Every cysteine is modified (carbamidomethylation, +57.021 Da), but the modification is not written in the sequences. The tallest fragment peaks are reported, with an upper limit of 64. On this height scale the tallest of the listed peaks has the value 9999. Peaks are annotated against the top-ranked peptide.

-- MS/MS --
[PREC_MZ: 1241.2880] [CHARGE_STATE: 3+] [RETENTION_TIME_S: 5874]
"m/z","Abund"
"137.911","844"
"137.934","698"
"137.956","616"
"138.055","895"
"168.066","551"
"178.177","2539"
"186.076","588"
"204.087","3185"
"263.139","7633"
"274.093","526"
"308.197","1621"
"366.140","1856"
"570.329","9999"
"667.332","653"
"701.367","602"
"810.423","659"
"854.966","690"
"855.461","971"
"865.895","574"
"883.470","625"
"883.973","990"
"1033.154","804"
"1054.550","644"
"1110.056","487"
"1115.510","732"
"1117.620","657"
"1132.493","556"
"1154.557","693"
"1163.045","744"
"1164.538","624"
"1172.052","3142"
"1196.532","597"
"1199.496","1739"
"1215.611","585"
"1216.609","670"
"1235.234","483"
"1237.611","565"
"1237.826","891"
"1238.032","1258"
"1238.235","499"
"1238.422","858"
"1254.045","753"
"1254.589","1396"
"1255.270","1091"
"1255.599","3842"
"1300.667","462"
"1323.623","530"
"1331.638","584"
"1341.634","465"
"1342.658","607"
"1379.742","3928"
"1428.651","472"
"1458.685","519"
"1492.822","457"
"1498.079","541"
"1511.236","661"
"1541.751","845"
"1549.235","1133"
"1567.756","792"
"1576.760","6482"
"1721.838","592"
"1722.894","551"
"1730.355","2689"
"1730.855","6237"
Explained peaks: 263.139 -> y(2) +PF; 570.329 -> y(5) +PPL; 701.367 -> y(6) +M; 1379.742 -> y(14); 1492.822 -> y(15) +I; 1254.589 -> b(11); 1341.634 -> b(12) +S; 1428.651 -> b(13) +S; 865.895 -> b(16)^2+ +SQS; 1115.510 -> b(21)^2+; 1172.052 -> b(22)^2+ +I; 1511.236 -> b(30)^2+; 1576.760 -> b(31)^2+ +M; 1730.355 -> b(34)^2+ +PPL; 1323.623 -> b(12)-18; 1163.045 -> b(22)-18^2+; 1567.756 -> b(31)-18^2+; 1721.838 -> b(34)-17^2+; 308.197 -> int(PPL); 1730.855 -> b(34)^2+ iso1
Candidate: SQQQKPEEEAVSSSQSPTATEIPGPLGSGLMPPLPF
Estimated probability: 0.90
Next best: none found
Mods: none
Formula: C162H257N41O57S
Error: +6.1 ppm
Intensity explained: 55%
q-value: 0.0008
Species: Mus musculus
Observed mass: 3720.842 Da
Residues the ladder does not order: S1-V11, S14-S16, P17-E21, P23-L30, P32-L34, P35-F36

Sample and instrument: Recorded for this sample: organism: Mus musculus; material: brain; treatment: untreated; extract: MAX glycopeptide enrichment. For digestion, trypsin was used. Instrument: Orbitrap Fusion Lumos; fragmentation: HCD.